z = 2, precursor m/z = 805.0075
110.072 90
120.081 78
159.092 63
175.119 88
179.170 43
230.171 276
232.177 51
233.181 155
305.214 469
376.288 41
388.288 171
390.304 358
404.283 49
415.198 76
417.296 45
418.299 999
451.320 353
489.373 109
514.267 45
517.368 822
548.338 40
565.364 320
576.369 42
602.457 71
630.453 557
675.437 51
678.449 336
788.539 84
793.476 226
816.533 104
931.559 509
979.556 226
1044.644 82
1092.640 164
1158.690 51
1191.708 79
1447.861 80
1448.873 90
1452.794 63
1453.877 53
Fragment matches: 159.092 imm(W), 305.214 whole tag, 390.304 a1, 415.198 internal-LWD, 418.299 b1, 451.320 y1, 489.373 a2, 514.267 internal-VLWD, 517.368 b2, 548.338 y2-NH3, 565.364 y2, 602.457 a3, 630.453 b3, 678.449 y3, 788.539 a4, 793.476 y4, 816.533 b4, 931.559 b5, 979.556 y5, 1044.644 b6, 1092.640 y6, 1158.690 b7, 1191.708 y7
Peptide matches:
1. (+304.21)-LVLWDINK(+304.21)	99%
PTMs: a TMTpro tag on the N-terminus and a TMTpro tag on K8 | Elemental formula: C64[13C]14H127N13[15N]4O18 | Theoretical neutral mass: 1607.9896 Da | Mass error: +6.7 ppm | Bond coverage: 7 of 7 | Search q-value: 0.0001 | Order not shown by the fragments: none

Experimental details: The sample derives from Mus musculus. Recorded for this sample: run type: fraction series; material: liver; fraction: 15. Proteolysis: trypsin. Spectra were acquired by HCD fragmentation; the instrument was Orbitrap Exploris 480.